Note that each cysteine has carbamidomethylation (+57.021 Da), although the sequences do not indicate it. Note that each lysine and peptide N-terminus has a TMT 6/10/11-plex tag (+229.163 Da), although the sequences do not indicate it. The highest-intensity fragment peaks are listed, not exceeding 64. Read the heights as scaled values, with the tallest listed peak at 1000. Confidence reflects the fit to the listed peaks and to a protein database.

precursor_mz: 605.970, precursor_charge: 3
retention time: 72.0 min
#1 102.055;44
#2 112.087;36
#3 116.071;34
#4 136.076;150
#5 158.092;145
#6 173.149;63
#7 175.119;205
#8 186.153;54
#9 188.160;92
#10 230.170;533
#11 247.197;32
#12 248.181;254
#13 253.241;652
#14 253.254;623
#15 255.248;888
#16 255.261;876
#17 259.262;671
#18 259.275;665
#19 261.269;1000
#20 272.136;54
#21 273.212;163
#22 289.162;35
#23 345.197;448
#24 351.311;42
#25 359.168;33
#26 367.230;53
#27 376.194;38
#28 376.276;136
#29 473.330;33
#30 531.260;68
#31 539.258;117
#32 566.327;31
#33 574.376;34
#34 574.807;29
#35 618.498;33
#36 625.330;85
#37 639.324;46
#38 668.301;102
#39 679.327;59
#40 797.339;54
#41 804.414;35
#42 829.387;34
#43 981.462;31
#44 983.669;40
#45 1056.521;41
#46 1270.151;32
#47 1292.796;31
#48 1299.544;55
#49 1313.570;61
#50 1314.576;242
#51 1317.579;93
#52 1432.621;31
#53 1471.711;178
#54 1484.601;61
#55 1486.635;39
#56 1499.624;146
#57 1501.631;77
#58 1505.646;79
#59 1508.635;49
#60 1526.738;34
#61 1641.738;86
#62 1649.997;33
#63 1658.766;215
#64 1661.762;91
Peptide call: N(+0.98)GEMKEEYSGGR
Chance of being right: 99%
PTMs: deamidation on N1
Elemental formula: C70[13C]8H124N18[15N]2O27S
Theoretical neutral mass: 1814.8875 Da
Backbone bonds with an ion: 8 of 11
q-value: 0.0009
Stretches of unproven order: G2-E3, M4-K5
Ions assigned: E immonium 102.06, R-NH3 immonium 112.09, Y immonium 136.08, y1-NH3 158.09, y1 175.12, cleaved tag 230.17, y3-NH3 272.14, y3 289.16, b1 345.20, y4-NH3 359.17, y4 376.19, b3 531.26, y5 539.26, b6++ 574.81, b7++ 639.32, y6 668.30, y7 797.34, y11 1471.71

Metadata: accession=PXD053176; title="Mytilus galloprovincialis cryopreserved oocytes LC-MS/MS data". The sample originates from Mytilus galloprovincialis. Conditions of this sample: material: oocytes; multiplexed conditions: seawater control, DMSO 1.5 M, ethylene glycol 1.5 M, each cryoprotectant with flash freezing or monitored slow freezing; fraction: 2. The proteins underwent trypsin digestion. Spectrometer: LTQ Orbitrap Elite.